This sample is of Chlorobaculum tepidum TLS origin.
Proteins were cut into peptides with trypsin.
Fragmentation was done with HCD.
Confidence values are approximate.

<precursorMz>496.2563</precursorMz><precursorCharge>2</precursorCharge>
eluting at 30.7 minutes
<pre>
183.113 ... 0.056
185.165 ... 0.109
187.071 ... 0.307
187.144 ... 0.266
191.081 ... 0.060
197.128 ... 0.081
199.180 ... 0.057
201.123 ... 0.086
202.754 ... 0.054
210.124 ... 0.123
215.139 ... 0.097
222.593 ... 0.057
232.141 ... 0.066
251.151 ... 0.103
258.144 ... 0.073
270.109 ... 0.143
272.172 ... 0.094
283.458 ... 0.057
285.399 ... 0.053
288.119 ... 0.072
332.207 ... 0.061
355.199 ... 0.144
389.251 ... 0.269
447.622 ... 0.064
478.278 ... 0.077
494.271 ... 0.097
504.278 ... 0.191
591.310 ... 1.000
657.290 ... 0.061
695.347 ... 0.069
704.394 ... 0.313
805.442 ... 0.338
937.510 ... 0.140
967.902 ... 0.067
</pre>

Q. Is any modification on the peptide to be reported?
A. Nope.

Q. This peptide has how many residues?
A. 9 amino acid residues.

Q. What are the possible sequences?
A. {"GETLSDTIR": 0.99}

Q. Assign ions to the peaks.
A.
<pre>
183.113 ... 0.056 internal-LS-18
185.165 ... 0.109 unassigned
187.071 ... 0.307 b2
187.144 ... 0.266 internal-TL-28
191.081 ... 0.060 unassigned
197.128 ... 0.081 internal-TL-18
199.180 ... 0.057 unassigned
201.123 ... 0.086 internal-LS
202.754 ... 0.054 unassigned
210.124 ... 0.123 unassigned
215.139 ... 0.097 internal-TL
222.593 ... 0.057 unassigned
232.141 ... 0.066 unassigned
251.151 ... 0.103 unassigned
258.144 ... 0.073 unassigned
270.109 ... 0.143 b3-18
272.172 ... 0.094 unassigned
283.458 ... 0.057 unassigned
285.399 ... 0.053 unassigned
288.119 ... 0.072 b3
332.207 ... 0.061 unassigned
355.199 ... 0.144 unassigned
389.251 ... 0.269 y3
447.622 ... 0.064 unassigned
478.278 ... 0.077 unassigned
494.271 ... 0.097 unassigned
504.278 ... 0.191 y4
591.310 ... 1.000 y5
657.290 ... 0.061 unassigned
695.347 ... 0.069 unassigned
704.394 ... 0.313 y6
805.442 ... 0.338 y7
937.510 ... 0.140 unassigned
967.902 ... 0.067 unassigned
</pre>

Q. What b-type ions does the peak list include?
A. b2 and b3.

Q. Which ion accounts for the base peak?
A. The peak at m/z 591.310 comes from y5, that is, the last 5 residues (SDTIR), charge 1+.

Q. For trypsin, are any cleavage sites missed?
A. No.

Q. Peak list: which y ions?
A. y3, y4, y5, y6 and y7.